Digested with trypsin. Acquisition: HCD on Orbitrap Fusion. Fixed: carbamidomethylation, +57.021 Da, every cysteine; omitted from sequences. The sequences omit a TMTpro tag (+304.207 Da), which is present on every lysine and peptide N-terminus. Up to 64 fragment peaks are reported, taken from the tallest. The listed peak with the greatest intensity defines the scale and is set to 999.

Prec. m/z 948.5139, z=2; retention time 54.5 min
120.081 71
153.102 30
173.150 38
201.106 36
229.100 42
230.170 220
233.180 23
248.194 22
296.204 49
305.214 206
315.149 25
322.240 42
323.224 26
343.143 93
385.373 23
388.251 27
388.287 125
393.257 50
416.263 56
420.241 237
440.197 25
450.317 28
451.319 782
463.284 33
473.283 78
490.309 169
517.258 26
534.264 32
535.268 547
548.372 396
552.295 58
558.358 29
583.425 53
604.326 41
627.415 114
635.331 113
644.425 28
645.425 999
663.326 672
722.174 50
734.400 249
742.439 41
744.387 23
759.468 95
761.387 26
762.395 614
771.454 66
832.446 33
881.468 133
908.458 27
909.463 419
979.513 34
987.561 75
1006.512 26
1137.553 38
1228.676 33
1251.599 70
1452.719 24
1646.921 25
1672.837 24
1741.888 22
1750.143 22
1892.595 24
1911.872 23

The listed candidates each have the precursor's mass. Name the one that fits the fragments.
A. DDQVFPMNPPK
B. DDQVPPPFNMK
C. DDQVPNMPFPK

Answer: A
Series b and y, matched ions: 13 for A, 5 for B and 6 for C.

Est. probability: 0.99
Interpreted peaks: y3 at 645.43 | y1 at 451.32 | b3 at 663.33 | b4 at 762.40 | b2 at 535.27 | b5 at 909.46 | y2 at 548.37 | a4 at 734.40 | b1 at 420.24 | cleaved tag at 305.21 | a5 at 881.47 | y3-H2O at 627.42 | a3 at 635.33 | y4 at 759.47 | internal PMN at 343.14 | y6 at 987.56 | Imm-F at 120.08 | b8 at 1251.60 | internal PM at 229.10 | y4-NH3 at 742.44 | b7 at 1137.55 | internal PM-CO at 201.11 | b2-H2O at 517.26 | b6 at 1006.51 | internal PMNP at 440.20 | b4-H2O at 744.39